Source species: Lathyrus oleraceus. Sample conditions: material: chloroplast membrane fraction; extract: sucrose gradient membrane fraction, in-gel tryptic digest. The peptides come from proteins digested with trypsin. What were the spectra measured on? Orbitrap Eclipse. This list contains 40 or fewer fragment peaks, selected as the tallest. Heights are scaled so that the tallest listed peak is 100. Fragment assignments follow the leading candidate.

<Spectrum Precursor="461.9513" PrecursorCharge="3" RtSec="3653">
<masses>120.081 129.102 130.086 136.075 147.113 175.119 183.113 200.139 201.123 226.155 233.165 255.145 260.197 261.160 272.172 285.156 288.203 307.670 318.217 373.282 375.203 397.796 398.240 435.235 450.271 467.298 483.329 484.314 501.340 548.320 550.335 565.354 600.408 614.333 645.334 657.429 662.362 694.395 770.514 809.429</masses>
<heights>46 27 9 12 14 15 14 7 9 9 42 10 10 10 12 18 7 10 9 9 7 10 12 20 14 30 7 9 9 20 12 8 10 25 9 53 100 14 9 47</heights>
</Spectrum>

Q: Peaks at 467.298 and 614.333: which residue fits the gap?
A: It works out to 147.035, which fits methionine (M) with oxidation (residue mass 147.035).

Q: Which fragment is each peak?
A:
147.113  y1 +K
260.197  y2 +L
373.282  y3 +L
501.340  y4 +Q
600.408  y5 +V
657.429  y6 +G
770.514  y7 +I
226.155  b2 +KP
467.298  b4 +LQ
614.333  b5 +M[Oxidation]
307.670  b5++
129.102  y1-H2O
130.086  y1-NH3
483.329  y4-H2O
484.314  y4-NH3
450.271  b4-NH3
550.335  b5-CH4SO
285.156  int GVQ
398.240  int IGVQ

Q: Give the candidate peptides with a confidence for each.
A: KPLQM[Oxidation]IGVQLLK
Match confidence: near certain, 99%
Probable second peptide in the scan: IFNIYPR, charge 2, m/z 461.76; its peaks: y1 175.119, b2 261.160, y2 272.172, b3 375.203, y3 435.235, y4 548.320, y5 662.362, y6 809.429